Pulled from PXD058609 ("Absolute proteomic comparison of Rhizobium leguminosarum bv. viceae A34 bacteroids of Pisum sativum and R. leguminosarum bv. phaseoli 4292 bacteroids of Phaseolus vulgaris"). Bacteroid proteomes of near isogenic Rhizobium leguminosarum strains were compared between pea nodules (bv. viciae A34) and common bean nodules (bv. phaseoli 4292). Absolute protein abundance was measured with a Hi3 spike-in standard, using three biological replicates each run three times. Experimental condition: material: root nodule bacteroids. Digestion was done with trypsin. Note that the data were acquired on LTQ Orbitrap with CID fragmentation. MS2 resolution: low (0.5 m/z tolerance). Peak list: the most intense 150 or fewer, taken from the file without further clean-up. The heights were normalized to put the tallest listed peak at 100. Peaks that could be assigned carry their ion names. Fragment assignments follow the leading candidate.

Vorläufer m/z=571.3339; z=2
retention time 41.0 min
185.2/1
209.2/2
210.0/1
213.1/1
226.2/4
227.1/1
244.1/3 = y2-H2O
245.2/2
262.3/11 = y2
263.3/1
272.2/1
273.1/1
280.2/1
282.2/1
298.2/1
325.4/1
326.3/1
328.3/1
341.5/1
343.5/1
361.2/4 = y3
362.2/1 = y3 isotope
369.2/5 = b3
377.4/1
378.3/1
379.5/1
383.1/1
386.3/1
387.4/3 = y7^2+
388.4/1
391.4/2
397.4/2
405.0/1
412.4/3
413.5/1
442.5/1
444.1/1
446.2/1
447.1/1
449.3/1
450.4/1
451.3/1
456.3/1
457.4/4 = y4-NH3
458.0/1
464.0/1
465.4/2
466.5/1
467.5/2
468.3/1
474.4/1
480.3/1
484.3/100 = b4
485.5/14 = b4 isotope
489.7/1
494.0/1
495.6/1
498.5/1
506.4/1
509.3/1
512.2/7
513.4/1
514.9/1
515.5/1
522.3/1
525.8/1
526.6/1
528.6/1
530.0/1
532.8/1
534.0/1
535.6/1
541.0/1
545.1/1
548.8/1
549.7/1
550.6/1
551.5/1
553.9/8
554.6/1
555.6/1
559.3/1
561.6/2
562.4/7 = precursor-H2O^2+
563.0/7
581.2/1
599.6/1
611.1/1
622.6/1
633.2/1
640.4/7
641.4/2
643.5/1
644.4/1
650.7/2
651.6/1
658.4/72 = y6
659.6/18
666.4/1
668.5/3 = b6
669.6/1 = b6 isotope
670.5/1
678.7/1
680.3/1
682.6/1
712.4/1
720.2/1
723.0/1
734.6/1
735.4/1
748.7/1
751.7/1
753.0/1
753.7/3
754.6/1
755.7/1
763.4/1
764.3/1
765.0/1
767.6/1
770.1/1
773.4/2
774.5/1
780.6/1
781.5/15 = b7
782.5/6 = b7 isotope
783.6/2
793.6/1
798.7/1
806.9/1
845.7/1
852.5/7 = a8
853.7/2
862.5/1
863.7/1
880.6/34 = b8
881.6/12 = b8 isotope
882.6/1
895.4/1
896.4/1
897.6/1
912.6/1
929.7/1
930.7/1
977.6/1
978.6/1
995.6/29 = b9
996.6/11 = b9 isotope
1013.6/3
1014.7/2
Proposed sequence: LVRDPSLVDK
Reliability: confident, 99%
Alternatives: none
Calculated monoisotopic mass: 1140.6503 Da
Precursor error: +2.6 ppm
Share of listed intensity explained: 68%
Bond coverage: 6 of 9
Protein: Cytochrome P450 (GGE66_006429, A0A7X0DW49)
Stretches of unproven order: L1-R3, P5-S6